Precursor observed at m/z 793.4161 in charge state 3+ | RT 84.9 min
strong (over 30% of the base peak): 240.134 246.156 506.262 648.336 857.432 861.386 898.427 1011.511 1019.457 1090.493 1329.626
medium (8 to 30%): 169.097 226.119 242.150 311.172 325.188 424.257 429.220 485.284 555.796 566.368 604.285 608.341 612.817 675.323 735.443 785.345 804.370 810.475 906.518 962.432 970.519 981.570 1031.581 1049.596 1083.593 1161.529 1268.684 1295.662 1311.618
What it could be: {"RPTDEDAILVNAILPQM[+15.9949]PNVR": "90%"}
Modifications: oxidation on M17
Molecular formula: C102H172N30O33S
Precursor mass error: -6.7 ppm
Share of listed intensity explained: 46%
Bond coverage: 9 of 20
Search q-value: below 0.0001
Protein match: Protein phosphatase 2C domain-containing protein (TGME49_202610, S8GEE0)
Position in protein: 473-493
Neutral mass: 2377.226 Da
Annotation: 857.43: y7 | 1011.51: b9 | 898.43: b8 | 648.34: b12^2+ | 506.26: b9^2+ | 970.52: y8 | 1295.66: b12 | 429.22: y7^2+ | 555.80: b10^2+ | 785.35: b7 | 612.82: b11^2+ | 1083.59: y9 | 906.52: y8-CH4SO | 485.28: y4 | 226.12: internal PQ | 1268.68: y11 | 311.17: internal PNV
Probable co-eluting peptide: QLTVPTLGPAAPAAAGTGEAWGDAR, charge 3, m/z 793.41; its peaks: 242.15: b2 | 246.16: y2 | 604.29: y5 | 675.32: y6 | 804.37: y7 | 810.48: b8 | 861.39: y8 | 962.43: y9 | 1019.46: y10 | 1049.60: b11 | 1090.49: y11 | 1161.53: y12 | 1329.63: y14

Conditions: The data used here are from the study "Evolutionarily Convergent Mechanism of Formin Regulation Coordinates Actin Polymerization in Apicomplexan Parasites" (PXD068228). Sample origin: Toxoplasma gondii ME49. The digest was prepared with trypsin. MS/MS acquired on Orbitrap Eclipse.